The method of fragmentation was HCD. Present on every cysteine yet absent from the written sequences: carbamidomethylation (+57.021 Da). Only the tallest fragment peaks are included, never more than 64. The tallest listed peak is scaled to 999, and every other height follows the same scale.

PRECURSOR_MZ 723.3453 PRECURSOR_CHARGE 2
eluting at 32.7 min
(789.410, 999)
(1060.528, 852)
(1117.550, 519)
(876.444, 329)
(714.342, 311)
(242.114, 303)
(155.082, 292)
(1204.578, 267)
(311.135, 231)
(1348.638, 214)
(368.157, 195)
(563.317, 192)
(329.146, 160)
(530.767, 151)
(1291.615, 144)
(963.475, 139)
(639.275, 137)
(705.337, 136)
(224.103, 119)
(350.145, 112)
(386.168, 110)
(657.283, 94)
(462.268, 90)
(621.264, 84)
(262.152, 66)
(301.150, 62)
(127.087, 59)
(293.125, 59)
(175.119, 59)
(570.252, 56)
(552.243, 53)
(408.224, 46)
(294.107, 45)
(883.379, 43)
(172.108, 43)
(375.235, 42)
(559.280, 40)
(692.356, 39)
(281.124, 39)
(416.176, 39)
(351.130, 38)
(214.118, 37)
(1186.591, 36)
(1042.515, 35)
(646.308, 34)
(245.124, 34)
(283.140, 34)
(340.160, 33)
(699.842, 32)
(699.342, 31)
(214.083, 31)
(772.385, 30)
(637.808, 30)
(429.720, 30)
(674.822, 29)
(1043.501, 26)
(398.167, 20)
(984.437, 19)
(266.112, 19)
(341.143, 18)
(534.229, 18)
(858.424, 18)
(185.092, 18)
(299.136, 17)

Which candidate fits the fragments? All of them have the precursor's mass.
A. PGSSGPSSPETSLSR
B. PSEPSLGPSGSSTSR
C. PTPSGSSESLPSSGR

A fits best. The counts of b and y ions that match are 26 for A, 5 for B and 3 for C.

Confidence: 99%
Peak identities: y1 175.119, y2 262.152, y3 375.235, y4 462.268, y5 563.317, y6 692.356, y7 789.410, y8 876.444, y9 963.475, y10 1060.528, y10++ 530.767, y11 1117.550, y11++ 559.280, y12 1204.578, y13 1291.615, y13++ 646.308, y14 1348.638, y14++ 674.822, b2 155.082, b3 242.114, b4 329.146, b5 386.168, b7 570.252, b8 657.283, b10 883.379, b11 984.437, y2-NH3 245.124, y7-NH3 772.385, y8-H2O++ 429.720, y10-H2O 1042.515, y10-NH3 1043.501, b3-H2O 224.103, b4-H2O 311.135, b5-H2O 368.157, b7-H2O 552.243, b8-H2O 639.275, a2 127.087, a3 214.118, a4 301.150, prec-H2O++ 714.342, internal-PS 185.092